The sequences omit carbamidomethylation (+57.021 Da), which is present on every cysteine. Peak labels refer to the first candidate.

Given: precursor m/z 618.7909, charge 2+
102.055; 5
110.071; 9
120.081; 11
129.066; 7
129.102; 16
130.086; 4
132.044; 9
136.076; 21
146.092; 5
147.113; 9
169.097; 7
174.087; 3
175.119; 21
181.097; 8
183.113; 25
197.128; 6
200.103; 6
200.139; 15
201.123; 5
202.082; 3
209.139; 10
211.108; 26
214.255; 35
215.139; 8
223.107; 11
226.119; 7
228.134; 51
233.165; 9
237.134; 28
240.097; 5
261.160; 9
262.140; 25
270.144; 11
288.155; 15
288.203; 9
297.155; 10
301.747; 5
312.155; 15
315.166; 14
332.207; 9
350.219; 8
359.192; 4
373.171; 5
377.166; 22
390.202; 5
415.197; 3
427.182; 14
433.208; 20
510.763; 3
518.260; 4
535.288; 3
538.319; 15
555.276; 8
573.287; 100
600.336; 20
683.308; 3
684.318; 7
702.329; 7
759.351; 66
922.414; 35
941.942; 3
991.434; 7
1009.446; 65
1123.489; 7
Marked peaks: 147.113 is y1 +K; 262.140 is y2 +D; 377.166 is y3 +D; 573.287 is y5 +PV; 702.329 is y6 +E; 759.351 is y7 +G; 922.414 is y8 +Y; 1009.446 is y9 +S; 1123.489 is y10 +N; 228.134 is b2 +LN; 315.166 is b3 +S; 129.102 is y1-H2O; 130.086 is y1-NH3; 555.276 is y5-H2O; 684.318 is y6-H2O; 991.434 is y9-H2O; 211.108 is b2-NH3; 297.155 is b3-H2O; 200.139 is a2; 174.087 is internal-NS-CO; 197.128 is internal-PV; 202.082 is internal-NS; 312.155 is internal-PVD; 427.182 is internal-PVDD; 102.055 is immonium E; 136.076 is immonium Y
Proposed sequence: LNSYGEPVDDK
Conf.: almost certain
PTMs: none
Monoisotopic mass: 1235.5670 Da
Precursor mass error: +0.2 ppm
From protein: Dynamin-1-like protein (DNM1L, O00429)
Position in protein: 319-329
Specificity: one end was not made by the enzyme
Residues the ladder does not order: P7-V8

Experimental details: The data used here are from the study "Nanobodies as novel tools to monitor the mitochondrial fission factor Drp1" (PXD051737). The origin of the sample is Homo sapiens. Experimental condition: strain: U2OS; material: cell lysate pull-down (bound fraction); extract: nanotrap immunoprecipitation. Digest: trypsin. Acquired on Q Exactive HF. Where isotope peaks gave a fragment's charge, it was converted to its singly charged m/z.